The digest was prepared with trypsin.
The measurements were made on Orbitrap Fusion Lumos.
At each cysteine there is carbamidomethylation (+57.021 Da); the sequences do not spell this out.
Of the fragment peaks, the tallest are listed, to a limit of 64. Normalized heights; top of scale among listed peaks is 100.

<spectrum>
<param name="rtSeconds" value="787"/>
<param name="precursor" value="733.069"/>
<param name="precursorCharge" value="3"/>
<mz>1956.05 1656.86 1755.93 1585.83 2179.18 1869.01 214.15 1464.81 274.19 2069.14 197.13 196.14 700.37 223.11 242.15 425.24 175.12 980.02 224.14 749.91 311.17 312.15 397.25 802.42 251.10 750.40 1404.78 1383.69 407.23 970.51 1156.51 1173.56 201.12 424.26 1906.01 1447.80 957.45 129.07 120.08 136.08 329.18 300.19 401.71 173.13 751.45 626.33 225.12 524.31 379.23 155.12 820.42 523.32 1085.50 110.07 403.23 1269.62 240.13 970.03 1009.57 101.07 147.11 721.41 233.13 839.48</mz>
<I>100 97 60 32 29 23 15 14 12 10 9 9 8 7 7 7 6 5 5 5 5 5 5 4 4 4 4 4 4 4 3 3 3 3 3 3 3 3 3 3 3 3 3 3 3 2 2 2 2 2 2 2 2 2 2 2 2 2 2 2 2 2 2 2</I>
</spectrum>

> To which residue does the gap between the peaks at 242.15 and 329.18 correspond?
Measured gap 87.03 versus residue mass 87.03: a match to serine (S).

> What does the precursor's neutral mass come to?
With 1.00728 as the proton mass, (m/z − 1.00728) × 3 = 2196.185 Da.

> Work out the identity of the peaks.
175.12 (y1 +R), 274.19 (y2 +V), 403.23 (y3 +E), 802.42 (y6 +RNE), 401.71 (y6++), 1173.56 (y10), 700.37 (y12++ +LL), 749.91 (y13++ +V), 1585.83 (y14 +S), 1656.86 (y15 +A), 1755.93 (y16 +V), 1869.01 (y17 +L), 1956.05 (y18 +S), 2069.14 (y19 +L), 242.15 (b2 +QL), 329.18 (b3 +S), 957.45 (y8-NH3), 1085.50 (y9-NH3), 1269.62 (y11-NH3), 820.42 (y15-NH3++), 224.14 (b2-H2O), 225.12 (b2-NH3), 311.17 (b3-H2O), 312.15 (b3-NH3), 424.26 (b4-H2O), 425.24 (b4-NH3), 523.32 (b5-H2O), 524.31 (b5-NH3), 1906.01 (b18-H2O), 101.07 (a1), 214.15 (a2), 173.13 (int(LS-CO)), 201.12 (int(LS)), 300.19 (int(SLV))

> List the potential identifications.
1. QLSLVASVLLAQGDRNEEVR, probability 0.99

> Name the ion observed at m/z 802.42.
Peak at m/z 802.42, assigned y6: the last 6 residues (RNEEVR), charge 1+.

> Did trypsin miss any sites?
The number of missed sites is 1: after R15.

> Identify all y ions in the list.
y1, y2, y3, y6, y10, y12, y13, y14, y15, y16, y17, y18 and y19.

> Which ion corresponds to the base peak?
Assignment for m/z 1956.05: y18, i.e. the last 18 residues (SLVASVLLAQGDRNEEVR), charge 1+.